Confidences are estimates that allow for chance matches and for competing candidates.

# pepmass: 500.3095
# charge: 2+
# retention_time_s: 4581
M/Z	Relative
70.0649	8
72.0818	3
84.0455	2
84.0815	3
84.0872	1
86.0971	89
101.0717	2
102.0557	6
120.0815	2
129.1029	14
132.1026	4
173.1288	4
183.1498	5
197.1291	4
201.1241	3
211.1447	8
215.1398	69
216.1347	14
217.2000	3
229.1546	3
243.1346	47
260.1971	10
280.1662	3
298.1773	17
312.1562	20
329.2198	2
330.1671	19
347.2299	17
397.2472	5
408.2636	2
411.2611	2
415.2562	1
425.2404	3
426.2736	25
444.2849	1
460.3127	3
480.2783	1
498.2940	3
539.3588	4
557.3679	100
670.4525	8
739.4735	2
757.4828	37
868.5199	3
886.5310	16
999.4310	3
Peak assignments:
y1 132.1026
y2 260.1971
y3 347.2299
y4 460.3127
y5 557.3679
y6 670.4525
y7 757.4828
y8 886.5310
b2 243.1346
b3 330.1671
b8 868.5199
y3-18 329.2198
y5-18 539.3588
y7-18 739.4735
b3-18 312.1562
b4-18 425.2404
a2 215.1398
internal SL-28 173.1288
internal LP-28 183.1498
internal SL 201.1241
internal LP 211.1447
internal SK 216.1347
internal SLP-18 280.1662
internal SLP 298.1773
internal SLPL 411.2611
internal PLSK 426.2736
imm(P) 70.0649
imm(E-18) 84.0455
imm(K-17) 84.0815
imm(L/I) 86.0971
imm(E) 102.0557
Best candidate: LESLPLSKL
Assignment confidence: 0.99
Precursor mass error: +3.2 ppm | Bonds covered: 8 of 8 | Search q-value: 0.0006 | Protein match: Cell division cycle protein 16 homolog (CDC16, Q13042) | Location: 185-193 | Organism: Homo sapiens | Observed mass: 998.604 Da | Order not shown by the fragments: none

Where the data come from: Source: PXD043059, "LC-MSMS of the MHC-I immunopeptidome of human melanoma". This sample is of Homo sapiens origin. Recorded for this sample: extract: MHC class I immunoprecipitated peptides. The peptides were not produced by a protease digestion step. Spectrometer: orbitrap.